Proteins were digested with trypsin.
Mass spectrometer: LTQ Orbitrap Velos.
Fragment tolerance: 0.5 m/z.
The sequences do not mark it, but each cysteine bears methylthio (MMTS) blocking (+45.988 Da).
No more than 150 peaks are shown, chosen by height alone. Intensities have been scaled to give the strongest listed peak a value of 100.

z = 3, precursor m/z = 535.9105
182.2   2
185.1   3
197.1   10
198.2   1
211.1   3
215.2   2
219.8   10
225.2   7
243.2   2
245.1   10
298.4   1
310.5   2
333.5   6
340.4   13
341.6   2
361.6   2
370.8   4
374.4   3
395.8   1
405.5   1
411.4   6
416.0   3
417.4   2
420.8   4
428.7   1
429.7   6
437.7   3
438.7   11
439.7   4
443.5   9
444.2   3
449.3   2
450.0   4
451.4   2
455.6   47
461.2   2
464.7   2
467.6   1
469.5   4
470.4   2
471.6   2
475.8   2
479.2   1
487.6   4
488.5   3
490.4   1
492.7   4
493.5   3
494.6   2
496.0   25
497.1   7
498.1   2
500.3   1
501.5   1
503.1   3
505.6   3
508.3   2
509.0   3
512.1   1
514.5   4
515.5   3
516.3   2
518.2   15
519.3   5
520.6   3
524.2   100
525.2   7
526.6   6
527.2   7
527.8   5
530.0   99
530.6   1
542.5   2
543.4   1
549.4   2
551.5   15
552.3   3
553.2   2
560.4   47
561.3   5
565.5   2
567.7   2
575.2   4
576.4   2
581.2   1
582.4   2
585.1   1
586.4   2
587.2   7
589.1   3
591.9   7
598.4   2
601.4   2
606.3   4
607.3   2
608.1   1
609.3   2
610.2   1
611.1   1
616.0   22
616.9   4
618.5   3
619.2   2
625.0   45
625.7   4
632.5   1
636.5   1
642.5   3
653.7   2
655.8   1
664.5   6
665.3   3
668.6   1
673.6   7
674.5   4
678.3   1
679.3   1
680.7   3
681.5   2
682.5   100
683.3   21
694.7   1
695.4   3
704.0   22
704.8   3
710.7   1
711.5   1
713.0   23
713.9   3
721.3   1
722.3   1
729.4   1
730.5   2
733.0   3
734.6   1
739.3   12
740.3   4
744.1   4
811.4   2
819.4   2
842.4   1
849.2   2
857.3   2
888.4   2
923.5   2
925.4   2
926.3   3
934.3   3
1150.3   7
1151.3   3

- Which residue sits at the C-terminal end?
  Tyrosine, i.e. Y.

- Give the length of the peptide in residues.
  The peptide has 12 residues.

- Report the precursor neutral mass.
  1604.710 Da, obtained as 3 × (m/z − 1.00728).

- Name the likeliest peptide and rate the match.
  EIDEENHWDKKY
P(correct): 99%

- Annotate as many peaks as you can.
  219.8 [y3++], 438.7 [y6++], 455.6 [y10+++], 496.0 [y7++], 518.2 [b8-H2O++], 530.0 [precursor-H2O+++], 551.5 [y8-H2O++], 560.4 [y8++], 616.0 [b5 or y9-H2O++], 625.0 [y9++], 682.5 [y10++], 704.0 [b11-H2O++], 713.0 [b11++], 739.3 [y5], 740.3 [y5 iso1]

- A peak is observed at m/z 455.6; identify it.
  m/z 455.6: y10+++, the last 10 residues (DEENHWDKKY), charge 3+.